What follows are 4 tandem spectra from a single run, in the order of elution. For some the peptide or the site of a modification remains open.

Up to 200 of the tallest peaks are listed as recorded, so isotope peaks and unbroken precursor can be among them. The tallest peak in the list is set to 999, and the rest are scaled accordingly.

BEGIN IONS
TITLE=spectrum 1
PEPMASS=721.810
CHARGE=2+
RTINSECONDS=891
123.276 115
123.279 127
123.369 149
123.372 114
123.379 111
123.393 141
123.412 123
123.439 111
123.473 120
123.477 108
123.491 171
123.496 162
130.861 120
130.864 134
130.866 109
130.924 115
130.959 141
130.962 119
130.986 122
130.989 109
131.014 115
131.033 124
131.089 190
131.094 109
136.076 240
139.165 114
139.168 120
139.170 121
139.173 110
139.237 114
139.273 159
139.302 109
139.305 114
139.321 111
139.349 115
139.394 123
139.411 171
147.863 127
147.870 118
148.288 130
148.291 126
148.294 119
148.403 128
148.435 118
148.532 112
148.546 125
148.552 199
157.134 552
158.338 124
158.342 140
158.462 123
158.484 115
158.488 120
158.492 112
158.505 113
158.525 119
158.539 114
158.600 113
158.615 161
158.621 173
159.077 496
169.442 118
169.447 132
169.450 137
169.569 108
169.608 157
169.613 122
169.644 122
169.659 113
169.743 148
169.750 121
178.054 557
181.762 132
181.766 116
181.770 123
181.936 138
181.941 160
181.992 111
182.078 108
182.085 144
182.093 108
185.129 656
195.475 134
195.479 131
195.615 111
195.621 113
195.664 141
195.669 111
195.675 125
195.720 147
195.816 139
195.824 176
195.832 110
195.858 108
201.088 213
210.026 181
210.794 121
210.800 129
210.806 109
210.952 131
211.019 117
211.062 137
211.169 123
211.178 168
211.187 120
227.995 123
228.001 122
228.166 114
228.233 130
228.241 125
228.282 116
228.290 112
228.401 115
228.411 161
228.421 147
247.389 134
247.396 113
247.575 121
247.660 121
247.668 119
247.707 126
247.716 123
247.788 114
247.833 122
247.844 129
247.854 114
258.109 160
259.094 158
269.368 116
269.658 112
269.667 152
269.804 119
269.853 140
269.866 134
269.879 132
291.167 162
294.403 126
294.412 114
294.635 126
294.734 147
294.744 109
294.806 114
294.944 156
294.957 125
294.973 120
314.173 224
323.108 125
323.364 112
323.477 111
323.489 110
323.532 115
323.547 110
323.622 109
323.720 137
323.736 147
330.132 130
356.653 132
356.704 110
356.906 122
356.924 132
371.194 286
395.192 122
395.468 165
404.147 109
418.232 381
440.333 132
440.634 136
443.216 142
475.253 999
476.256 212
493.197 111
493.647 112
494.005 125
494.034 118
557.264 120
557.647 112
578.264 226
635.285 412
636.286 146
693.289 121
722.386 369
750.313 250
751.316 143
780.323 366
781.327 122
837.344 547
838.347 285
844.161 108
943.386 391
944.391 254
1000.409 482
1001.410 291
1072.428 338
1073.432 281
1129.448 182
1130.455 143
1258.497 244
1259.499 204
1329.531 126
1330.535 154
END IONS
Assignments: 136.076 (immonium Y); 157.134 (a2); 185.129 (b2); 291.167 (y2); 314.173 (b3); 330.132 (internal-AEE); 443.216 (b4); 475.253 (y4); 476.256 (y4 13C); 493.197 (internal-AEEY); 635.285 (y5); 636.286 (y5 13C); 750.313 (y6); 751.316 (y6 13C); 837.344 (y7); 838.347 (y7 13C); 1000.409 (y8); 1001.410 (y8 13C); 1129.448 (y9); 1130.455 (y9 13C); 1258.497 (y10); 1259.499 (y10 13C); 1329.531 (y11); 1330.535 (y11 13C)
Top hit: LAEEYSDC[+57.0215]PSSK[+57.0215]
Probability: 40%
Close rivals: LAEEYSD[+57.0215]C[+57.0215]PSSK 20%; anything else 40%
Localization is not certain.
Precursor neutral mass: 1441.605 Da

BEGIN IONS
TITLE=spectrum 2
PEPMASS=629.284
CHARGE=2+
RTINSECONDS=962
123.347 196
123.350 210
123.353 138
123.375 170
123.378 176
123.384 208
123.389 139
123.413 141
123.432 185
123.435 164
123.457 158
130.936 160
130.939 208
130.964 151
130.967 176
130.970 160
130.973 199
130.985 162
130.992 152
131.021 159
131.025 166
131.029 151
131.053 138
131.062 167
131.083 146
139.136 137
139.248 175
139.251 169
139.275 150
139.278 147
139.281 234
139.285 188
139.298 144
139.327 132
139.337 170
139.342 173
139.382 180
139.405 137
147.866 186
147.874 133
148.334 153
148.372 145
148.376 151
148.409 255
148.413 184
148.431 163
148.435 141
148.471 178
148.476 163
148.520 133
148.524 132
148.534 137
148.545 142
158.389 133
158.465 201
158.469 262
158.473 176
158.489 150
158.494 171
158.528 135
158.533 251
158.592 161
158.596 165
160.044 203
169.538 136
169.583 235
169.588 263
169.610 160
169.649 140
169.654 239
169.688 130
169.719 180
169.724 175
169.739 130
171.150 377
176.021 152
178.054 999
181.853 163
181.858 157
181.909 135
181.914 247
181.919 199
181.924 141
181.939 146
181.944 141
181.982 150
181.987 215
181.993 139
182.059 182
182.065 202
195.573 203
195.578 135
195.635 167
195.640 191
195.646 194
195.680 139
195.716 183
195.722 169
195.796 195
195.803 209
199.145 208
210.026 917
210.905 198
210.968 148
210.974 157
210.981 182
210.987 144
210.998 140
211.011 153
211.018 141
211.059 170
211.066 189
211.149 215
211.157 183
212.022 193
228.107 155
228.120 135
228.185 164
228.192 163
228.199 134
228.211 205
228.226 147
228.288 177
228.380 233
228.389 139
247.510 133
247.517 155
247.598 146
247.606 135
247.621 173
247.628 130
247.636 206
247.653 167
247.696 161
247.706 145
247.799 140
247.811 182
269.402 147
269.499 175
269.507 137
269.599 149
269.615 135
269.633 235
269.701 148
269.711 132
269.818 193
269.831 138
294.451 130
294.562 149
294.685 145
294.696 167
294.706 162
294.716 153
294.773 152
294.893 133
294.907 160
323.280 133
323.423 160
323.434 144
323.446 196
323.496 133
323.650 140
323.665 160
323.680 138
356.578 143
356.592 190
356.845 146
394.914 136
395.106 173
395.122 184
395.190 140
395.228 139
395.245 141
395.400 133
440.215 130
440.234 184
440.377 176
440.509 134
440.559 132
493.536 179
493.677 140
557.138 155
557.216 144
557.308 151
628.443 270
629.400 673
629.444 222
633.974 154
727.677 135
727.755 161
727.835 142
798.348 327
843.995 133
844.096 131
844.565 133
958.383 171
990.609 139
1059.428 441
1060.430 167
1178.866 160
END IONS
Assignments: 171.150 (a2); 199.145 (b2); 395.228 (y3); 798.348 (y7); 958.383 (y8); 1059.428 (y9); 1060.430 (y9 13C)
Top hit: VVTC[+57.0215]GC[+57.0215]GETFK
Probability: 45%
Close rivals: anything else 55%
Precursor neutral mass: 1256.553 Da

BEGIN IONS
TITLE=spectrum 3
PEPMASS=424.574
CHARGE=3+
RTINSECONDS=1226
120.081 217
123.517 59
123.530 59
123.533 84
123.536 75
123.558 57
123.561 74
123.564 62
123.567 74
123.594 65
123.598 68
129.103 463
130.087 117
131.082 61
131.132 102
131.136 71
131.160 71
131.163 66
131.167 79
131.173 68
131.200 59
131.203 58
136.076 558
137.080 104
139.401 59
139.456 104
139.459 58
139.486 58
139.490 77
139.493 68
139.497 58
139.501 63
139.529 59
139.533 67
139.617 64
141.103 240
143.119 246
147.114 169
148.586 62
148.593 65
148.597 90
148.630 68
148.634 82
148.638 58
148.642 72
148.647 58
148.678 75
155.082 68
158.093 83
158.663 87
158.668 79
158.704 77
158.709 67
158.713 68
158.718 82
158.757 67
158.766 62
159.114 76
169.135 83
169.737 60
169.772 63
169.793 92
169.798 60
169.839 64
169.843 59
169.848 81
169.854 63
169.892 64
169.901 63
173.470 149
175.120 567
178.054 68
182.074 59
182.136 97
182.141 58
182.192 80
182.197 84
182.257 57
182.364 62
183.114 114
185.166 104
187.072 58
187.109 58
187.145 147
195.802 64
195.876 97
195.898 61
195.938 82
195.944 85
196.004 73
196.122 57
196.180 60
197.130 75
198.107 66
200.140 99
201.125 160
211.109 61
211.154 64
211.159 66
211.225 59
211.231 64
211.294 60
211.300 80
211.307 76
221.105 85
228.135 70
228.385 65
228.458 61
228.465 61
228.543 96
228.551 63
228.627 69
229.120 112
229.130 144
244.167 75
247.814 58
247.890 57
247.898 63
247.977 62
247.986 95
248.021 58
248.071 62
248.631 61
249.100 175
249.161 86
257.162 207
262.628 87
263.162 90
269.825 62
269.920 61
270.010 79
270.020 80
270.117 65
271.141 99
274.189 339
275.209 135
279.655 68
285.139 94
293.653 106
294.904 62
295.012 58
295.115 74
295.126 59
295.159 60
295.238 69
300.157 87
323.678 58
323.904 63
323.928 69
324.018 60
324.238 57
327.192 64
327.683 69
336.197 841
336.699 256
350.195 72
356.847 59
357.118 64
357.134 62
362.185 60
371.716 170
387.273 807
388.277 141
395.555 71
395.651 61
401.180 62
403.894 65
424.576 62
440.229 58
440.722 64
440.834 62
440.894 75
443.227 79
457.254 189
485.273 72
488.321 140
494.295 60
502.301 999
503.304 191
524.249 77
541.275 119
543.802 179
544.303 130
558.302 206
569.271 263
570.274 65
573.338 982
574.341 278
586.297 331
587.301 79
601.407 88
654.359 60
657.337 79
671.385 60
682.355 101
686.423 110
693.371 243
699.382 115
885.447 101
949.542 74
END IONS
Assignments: 158.093 (y1-NH3); 175.120 (y1); 229.130 (b3++); 257.162 (y2-NH3); 274.189 (y2); 285.139 (b4-NH3++); 293.653 (b4++); 300.157 (internal-LAD); 350.195 (b5++); 387.273 (y3); 388.277 (y3 13C); 401.180 (internal-RDE); 424.576 (precursor+++); 440.229 (b3-NH3); 443.227 (b7++); 457.254 (b3); 485.273 (y4-NH3); 502.301 (y4); 503.304 (y4 13C); 543.802 (y9++); 544.303 (y9++ 13C); 558.302 (a4); 569.271 (b4-NH3); 570.274 (b4-NH3 13C); 573.338 (y5); 574.341 (y5 13C); 586.297 (b4); 587.301 (b4 13C); 671.385 (a5); 682.355 (b5-NH3); 686.423 (y6); 699.382 (b5); 885.447 (b7)
Top hit: [+57.0215]-KRDELADIVR
Probability: 70%
Close rivals: anything else 30%
Precursor neutral mass: 1270.700 Da

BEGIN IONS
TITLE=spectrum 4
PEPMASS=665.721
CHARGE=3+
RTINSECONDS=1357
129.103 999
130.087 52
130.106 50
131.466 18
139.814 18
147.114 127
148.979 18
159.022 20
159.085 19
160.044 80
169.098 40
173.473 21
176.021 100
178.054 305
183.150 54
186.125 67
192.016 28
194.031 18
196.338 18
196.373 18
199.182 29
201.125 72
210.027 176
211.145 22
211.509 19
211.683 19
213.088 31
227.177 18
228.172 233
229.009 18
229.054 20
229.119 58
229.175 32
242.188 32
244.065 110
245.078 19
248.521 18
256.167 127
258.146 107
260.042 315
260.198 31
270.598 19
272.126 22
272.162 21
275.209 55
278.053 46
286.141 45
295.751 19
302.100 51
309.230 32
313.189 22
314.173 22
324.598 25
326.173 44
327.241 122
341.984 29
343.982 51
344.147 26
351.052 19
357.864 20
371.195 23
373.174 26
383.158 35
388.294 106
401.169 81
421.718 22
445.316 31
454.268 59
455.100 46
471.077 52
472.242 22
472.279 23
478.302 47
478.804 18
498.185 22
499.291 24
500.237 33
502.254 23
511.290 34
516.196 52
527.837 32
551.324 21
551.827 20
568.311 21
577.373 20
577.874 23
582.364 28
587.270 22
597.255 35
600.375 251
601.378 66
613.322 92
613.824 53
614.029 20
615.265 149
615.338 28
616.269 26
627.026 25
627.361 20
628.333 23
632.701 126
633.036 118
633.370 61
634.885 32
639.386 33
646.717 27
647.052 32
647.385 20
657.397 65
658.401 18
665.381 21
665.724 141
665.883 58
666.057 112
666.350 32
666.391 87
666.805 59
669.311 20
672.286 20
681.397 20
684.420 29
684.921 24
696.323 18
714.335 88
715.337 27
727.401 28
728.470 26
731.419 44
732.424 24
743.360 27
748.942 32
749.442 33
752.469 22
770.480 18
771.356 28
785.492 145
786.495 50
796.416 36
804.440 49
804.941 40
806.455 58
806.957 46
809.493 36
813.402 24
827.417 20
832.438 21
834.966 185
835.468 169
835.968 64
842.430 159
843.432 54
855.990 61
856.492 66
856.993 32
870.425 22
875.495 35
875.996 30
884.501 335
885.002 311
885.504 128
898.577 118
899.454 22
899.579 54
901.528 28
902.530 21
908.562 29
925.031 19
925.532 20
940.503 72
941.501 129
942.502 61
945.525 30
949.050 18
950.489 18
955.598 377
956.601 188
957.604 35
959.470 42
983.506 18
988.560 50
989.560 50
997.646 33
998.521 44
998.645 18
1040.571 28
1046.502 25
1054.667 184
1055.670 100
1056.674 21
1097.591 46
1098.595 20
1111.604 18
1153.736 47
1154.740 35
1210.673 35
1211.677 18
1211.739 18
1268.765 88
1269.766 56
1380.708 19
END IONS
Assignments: 129.103 (y1-H2O); 130.087 (y1-NH3); 130.106 (y1-H2O 13C); 147.114 (y1); 211.145 (b2-NH3); 228.172 (b2); 256.167 (internal-VVG); 272.126 (internal-VGD); 275.209 (y2); 302.100 (internal-GDE); 309.230 (b3-H2O); 314.173 (internal-VDV); 326.173 (internal-PDI); 327.241 (b3); 344.147 (internal-DEV); 371.195 (internal-DVVG); 388.294 (y3); 401.169 (internal-VGDE); 421.718 (b8++); 454.268 (internal-PDIK); 478.302 (y8++); 478.804 (y8++ 13C); 499.291 (b5); 511.290 (internal-IK[+57.0215]PD); 527.837 (y9++); 577.373 (y10++); 577.874 (y10++ 13C); 582.364 (y5-H2O); 600.375 (y5); 601.378 (y5 13C); 628.333 (b6); 632.701 (y17+++); 633.036 (y17+++ 13C); 633.370 (y17+++ 13C2); 634.885 (y11++); 665.724 (precursor+++); 666.057 (precursor+++ 13C); 666.391 (precursor+++ 13C2); 684.420 (y12++); 684.921 (y12++ 13C); 727.401 (b7); 748.942 (y13++); 749.442 (y13++ 13C); 785.492 (y6); 786.495 (y6 13C); 804.440 (b15++); 804.941 (b15++ 13C); 806.455 (y14++); 806.957 (y14++ 13C); 834.966 (y15++); 835.468 (y15++ 13C); 835.968 (y15++ 13C2); 842.430 (b8); 843.432 (b8 13C); 875.495 (y16-H2O++); 875.996 (y16-H2O++ 13C); 884.501 (y16++); 885.002 (y16++ 13C); 885.504 (y16++ 13C2); 898.577 (y7); 899.579 (y7 13C); 925.031 (b17++); 925.532 (b17++ 13C); 941.501 (b9); 942.502 (b9 13C); 955.598 (y8); 956.601 (y8 13C); 957.604 (y8 13C2); 1040.571 (b10); 1054.667 (y9); 1055.670 (y9 13C); 1056.674 (y9 13C2); 1097.591 (b11); 1098.595 (b11 13C); 1153.736 (y10); 1154.740 (y10 13C); 1210.673 (b12); 1211.677 (b12 13C); 1268.765 (y11); 1269.766 (y11 13C)
Top hit: VKVGDEVDVVGIK[+57.0215]PDIKK
Probability: 55%
Close rivals: VKVGDEVDVVGIKPD[+57.0215]IKK 20%; anything else 25%
Localization is not certain.
Precursor neutral mass: 1994.141 Da

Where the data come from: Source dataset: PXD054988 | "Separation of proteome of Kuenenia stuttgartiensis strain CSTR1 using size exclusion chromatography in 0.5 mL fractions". The sample under study is from Candidatus Kuenenia stuttgartensis. Conditions of this sample: run type: fraction series; strain: CSTR1; material: cell extract; extract: size exclusion fraction F18 (0.5 mL); fraction: F18. Enzyme: trypsin. MS/MS on Orbitrap Fusion, fragmentation by HCD.